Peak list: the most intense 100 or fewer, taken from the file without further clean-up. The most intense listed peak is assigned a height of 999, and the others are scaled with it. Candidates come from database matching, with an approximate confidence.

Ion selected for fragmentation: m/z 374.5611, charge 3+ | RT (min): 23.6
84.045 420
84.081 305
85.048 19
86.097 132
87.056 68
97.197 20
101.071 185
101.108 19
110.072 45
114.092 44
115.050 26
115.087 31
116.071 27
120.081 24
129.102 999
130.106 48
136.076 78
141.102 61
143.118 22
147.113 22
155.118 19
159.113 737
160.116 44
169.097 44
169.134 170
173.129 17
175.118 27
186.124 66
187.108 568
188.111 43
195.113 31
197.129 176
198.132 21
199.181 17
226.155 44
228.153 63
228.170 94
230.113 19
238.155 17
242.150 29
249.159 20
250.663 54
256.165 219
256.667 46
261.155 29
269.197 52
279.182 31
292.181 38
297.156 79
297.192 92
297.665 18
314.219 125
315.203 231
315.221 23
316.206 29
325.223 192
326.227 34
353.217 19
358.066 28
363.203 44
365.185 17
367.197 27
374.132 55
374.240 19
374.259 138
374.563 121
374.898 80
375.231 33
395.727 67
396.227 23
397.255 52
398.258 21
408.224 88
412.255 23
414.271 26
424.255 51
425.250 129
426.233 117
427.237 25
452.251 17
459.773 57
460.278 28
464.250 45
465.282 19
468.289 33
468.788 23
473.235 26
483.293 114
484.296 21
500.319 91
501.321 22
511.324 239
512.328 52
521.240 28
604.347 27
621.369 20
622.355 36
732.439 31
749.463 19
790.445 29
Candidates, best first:
* SVKPAQPVKPA (confidence 99%)
Elemental formula: C51H88N14O14 | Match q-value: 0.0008 | Cleavage: one end was not made by the enzyme
Annotation: Imm-Q-NH3 (84.045), Imm-K-NH3 (84.081), Imm-Q-NH3+i (85.048), Imm-Q (101.071), Imm-K (101.108), a2 (159.113), a2+i (160.116), b2-H2O (169.097), b2 (187.108), b2+i (188.111), b5^2 (242.150), y5^2 (256.165), y5^2+i (256.667), internal-PAQ (297.156), b3-H2O (297.192), b6-NH3^2 (297.665), b3 (315.203), b3+i (316.206), internal-VKP (325.223), internal-VKP+i (326.227), precursor^3 (374.563), precursor^3+i (374.898), precursor^3+2i (375.231), b8-NH3^2 (395.727), internal-AQPV (396.227), b4 (412.255), y4 (414.271), internal-KPAQ (425.250), b9-NH3^2 (459.773), b9-NH3^2+i (460.278), b5-H2O (465.282), b9^2 (468.289), b9^2+i (468.788), b5 (483.293), b5+i (484.296), y5 (511.324), y5+i (512.328), internal-PAQPVK (621.369), y6-NH3 (622.355), b8-NH3 (790.445)

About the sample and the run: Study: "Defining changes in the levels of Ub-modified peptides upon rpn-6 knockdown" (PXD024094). The sample material stems from Caenorhabditis elegans. Recorded for this sample: material: whole worms; genotype: wild type; time: day 5 of adulthood; extract: diGly (K-ε-GG) peptide enrichment; treatment: vector RNAi (control). The digesting enzyme was trypsin. MS/MS on Q Exactive HF, fragmentation by HCD.